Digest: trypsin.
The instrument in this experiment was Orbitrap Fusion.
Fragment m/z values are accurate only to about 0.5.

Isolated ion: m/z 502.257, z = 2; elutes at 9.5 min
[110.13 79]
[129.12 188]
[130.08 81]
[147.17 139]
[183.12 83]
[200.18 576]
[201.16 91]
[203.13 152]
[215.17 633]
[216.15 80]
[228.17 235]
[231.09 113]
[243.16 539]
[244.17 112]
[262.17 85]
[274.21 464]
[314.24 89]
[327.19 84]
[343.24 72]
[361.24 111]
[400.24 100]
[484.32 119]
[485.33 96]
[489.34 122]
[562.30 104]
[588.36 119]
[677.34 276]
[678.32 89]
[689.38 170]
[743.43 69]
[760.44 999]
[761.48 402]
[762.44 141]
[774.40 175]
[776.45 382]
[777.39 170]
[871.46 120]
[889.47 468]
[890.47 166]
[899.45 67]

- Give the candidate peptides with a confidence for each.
  NLVDVDSNK (secure, 99%)

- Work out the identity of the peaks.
  m/z 129.12: y1-H2O+
m/z 147.17: y1+
m/z 200.18: a2+
m/z 228.17: b2+
m/z 243.16: y2-H2O+
m/z 327.19: b3+
m/z 562.30: y5+
m/z 677.34: y6+
m/z 678.32: y6+ 13C
m/z 743.43: b7+
m/z 776.45: y7+
m/z 777.39: y7+ 13C
m/z 871.46: y8-H2O+
m/z 889.47: y8+
m/z 890.47: y8+ 13C